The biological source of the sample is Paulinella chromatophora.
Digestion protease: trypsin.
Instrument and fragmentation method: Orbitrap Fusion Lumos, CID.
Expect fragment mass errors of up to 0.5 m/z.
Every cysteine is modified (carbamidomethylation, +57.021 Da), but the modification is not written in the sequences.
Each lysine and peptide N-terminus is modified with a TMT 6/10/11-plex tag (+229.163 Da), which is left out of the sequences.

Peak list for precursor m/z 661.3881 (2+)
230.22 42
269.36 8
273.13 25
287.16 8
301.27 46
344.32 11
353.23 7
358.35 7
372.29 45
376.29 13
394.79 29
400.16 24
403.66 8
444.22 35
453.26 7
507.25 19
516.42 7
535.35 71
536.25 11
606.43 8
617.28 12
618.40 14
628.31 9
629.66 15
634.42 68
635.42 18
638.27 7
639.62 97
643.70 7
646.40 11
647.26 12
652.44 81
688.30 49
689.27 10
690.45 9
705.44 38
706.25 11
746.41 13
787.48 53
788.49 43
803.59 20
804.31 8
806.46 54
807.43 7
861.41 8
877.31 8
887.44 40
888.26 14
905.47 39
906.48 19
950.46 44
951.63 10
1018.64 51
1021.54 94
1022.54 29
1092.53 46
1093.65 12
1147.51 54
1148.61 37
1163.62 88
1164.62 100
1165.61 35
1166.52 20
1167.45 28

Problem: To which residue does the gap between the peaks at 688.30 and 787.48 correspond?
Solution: Subtraction gives 99.18, which matches the residue mass of valine (V) (99.07).

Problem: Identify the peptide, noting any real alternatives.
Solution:
* AAYVATVLER (99%)

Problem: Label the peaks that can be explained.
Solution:
  1021.54 y9
  652.44 p-H2O 2+
  535.35 b3
  634.42 b4
  806.46 b6
  787.48 y7
  1018.64 b8
  688.30 y6
  301.27 b1
  372.29 b2
  950.46 y8
  905.47 b7
  705.44 b5
  1022.54 y9 isotope
  273.13 a1
  400.16 y3-NH3
  507.25 a3
  906.48 b7 isotope
  635.42 b4 isotope
  617.28 y5
  706.25 b5 isotope
  344.32 a2
  536.25 b3 isotope
  689.27 y6 isotope
  951.63 y8 isotope
  606.43 a4
  287.16 y2-NH3
  516.42 y4
  807.43 b6 isotope